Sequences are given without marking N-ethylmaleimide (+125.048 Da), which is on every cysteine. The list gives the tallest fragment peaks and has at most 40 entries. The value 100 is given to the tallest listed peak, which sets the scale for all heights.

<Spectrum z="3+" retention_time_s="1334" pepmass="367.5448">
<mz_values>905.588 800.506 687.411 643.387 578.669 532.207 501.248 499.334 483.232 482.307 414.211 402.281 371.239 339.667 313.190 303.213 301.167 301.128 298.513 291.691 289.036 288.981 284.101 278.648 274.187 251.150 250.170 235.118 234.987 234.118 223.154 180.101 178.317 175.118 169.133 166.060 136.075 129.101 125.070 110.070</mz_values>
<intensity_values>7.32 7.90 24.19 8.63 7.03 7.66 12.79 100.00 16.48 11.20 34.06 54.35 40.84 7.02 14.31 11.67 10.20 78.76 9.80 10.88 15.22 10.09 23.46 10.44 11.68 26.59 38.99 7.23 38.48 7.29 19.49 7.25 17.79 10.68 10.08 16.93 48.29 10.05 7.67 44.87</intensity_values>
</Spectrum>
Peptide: YHLSTPVRK (near certain)
Mass error: -1.1 ppm | Intensity explained: 65% | Bonds covered: 7 of 8 | Measured neutral mass: 1099.613 Da
Labelled peaks: 303.213 y2+, 402.281 y3+, 499.334 y4+, 250.170 y4++, 687.411 y6+, 313.190 y8+++, 301.128 b2+, 414.211 b3+, 501.248 b4+, 129.101 y1-H2O+, 482.307 y4-NH3+, 291.691 y5-H2O++, 483.232 b4-H2O+, 223.154 HL-CO internal, 251.150 HL internal, 110.070 imm. H, 136.075 imm. Y

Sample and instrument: The study covers Yarrowia lipolytica and Rhodotorula toruloides. Enzyme used for proteolysis: trypsin. Fragmentation was done with HCD.